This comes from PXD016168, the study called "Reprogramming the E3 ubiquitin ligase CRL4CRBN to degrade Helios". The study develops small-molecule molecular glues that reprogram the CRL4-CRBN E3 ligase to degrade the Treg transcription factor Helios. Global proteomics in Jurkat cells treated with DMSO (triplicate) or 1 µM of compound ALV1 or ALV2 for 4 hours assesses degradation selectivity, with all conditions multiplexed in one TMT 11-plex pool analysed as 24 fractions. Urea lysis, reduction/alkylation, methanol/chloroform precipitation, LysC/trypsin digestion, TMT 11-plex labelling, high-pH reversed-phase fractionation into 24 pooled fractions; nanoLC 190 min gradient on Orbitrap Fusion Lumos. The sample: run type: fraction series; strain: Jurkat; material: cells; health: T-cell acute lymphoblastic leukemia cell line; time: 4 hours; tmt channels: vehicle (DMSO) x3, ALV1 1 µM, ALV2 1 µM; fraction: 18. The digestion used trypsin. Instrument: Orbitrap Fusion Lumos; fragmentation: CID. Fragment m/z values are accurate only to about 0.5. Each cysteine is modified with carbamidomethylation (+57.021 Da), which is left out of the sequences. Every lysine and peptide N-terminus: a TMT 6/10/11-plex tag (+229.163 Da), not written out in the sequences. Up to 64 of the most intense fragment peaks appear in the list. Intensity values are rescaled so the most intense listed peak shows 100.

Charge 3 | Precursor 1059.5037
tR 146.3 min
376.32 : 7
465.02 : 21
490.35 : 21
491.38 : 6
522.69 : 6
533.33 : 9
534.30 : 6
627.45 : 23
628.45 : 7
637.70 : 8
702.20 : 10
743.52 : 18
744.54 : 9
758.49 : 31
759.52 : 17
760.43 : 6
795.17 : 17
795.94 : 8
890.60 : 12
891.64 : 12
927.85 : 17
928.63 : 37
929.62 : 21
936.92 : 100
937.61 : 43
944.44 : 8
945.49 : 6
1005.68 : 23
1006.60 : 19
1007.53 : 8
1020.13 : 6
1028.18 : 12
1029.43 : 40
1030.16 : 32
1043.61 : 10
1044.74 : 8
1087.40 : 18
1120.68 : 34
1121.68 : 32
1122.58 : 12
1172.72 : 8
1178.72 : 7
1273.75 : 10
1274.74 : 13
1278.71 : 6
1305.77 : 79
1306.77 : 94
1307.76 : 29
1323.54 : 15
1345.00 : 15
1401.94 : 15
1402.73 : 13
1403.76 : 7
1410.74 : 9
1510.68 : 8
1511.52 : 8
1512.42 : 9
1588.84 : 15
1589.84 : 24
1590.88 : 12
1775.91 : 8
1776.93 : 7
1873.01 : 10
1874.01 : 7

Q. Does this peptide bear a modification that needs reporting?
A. Modifications to report: none.

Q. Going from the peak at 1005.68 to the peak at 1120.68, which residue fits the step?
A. A residue mass of 115.03, that of aspartate (D), matches the observed gap of 115.00.

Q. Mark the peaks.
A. 376.32 [y1], 490.35 [y2], 627.45 [y3], 758.49 [y4], 928.63 [y6], 465.02 [y6++], 1043.61 [y7], 1172.72 [y8], 1273.75 [y9], 637.70 [y9++], 936.92 [y14++], 1029.43 [y16++], 533.33 [b3], 743.52 [b5], 890.60 [b6], 1005.68 [b7], 1120.68 [b8], 1305.77 [b10], 1020.13 [y16-H2O++], 702.20 [y10++ or b11++], 795.17 [y12++ or b12++], 1402.73 [y10 or b11], 1588.84 [y12 or b12], 491.38 [y2 M+1], 628.45 [y3 M+1], 744.54 [b5 M+1], 759.52 [y4 M+1], 929.62 [y6 M+1], 1006.60 [b7 M+1], 1044.74 [y7 M+1]

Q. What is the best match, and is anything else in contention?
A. ESSPLFDDGQPWGEETEDGIMHNK [high, 99%]